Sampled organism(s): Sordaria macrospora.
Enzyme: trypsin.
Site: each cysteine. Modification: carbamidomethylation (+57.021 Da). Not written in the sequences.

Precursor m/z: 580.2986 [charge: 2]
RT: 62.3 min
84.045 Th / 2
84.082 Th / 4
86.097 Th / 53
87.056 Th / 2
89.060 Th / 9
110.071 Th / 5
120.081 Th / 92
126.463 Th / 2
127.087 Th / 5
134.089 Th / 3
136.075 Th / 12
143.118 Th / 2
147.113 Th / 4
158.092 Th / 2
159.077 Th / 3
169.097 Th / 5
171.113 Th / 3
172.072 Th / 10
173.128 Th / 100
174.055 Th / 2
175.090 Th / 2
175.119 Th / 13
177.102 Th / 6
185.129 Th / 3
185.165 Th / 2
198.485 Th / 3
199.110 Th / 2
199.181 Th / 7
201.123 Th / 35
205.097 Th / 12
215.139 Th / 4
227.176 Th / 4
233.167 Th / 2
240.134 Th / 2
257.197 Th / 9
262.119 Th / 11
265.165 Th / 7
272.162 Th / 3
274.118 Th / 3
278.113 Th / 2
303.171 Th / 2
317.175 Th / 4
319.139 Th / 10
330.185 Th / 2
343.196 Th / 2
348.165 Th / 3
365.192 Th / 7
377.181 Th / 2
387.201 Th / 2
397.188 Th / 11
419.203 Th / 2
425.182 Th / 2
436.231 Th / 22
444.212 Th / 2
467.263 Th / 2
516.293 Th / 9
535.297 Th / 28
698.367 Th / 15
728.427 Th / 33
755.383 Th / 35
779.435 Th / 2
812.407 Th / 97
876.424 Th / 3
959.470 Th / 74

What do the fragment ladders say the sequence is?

At charge 2+, a precursor m/z of 580.2986 gives a neutral mass of 1158.583 Da.

The y ladder begins at 19.018 (water plus a proton) and is read from the C-terminus:
y1 175.119: +156.101 = R
y2 365.192: +190.073 = W(+3.99)
y3 436.231: +71.039 = A
y4 535.297: +99.066 = V
y5 698.367: +163.070 = Y
y6 755.383: +57.016 = G
y7 812.407: +57.024 = G
y8 959.470: +147.063 = F
MH+ exceeds the last y ion by 200.12, corresponding to maybe L/I + S, or T + V; order not shown

What the steps support is [gap 200.12]FGGYVAW[Trp->Kynurenin]R; they leave the rest open.

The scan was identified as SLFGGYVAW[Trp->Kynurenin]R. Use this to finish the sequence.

200.12: SL, 200.116 by calculation
Calculated mass 1158.582 Da; observed 1158.583 Da.

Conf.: fairly confident, 90%
Assignments: 175.12 = y1, 365.19 = y2, 436.23 = y3, 535.30 = y4, 698.37 = y5, 755.38 = y6, 812.41 = y7, 959.47 = y8, 201.12 = b2, 158.09 = y1-NH3, 348.17 = y2-NH3, 419.20 = y3-NH3, 330.19 = b3-H2O, 387.20 = b4-H2O, 173.13 = a2, 143.12 = internal VA-CO, 171.11 = internal VA, 177.10 = internal FG-CO, 205.10 = internal FG, 262.12 = internal AW[Trp->Kynurenin], 278.11 = internal GGY, 377.18 = internal GGYV, 425.18 = internal FGGY, 86.10 = imm. L/I, 120.08 = imm. F, 136.08 = imm. Y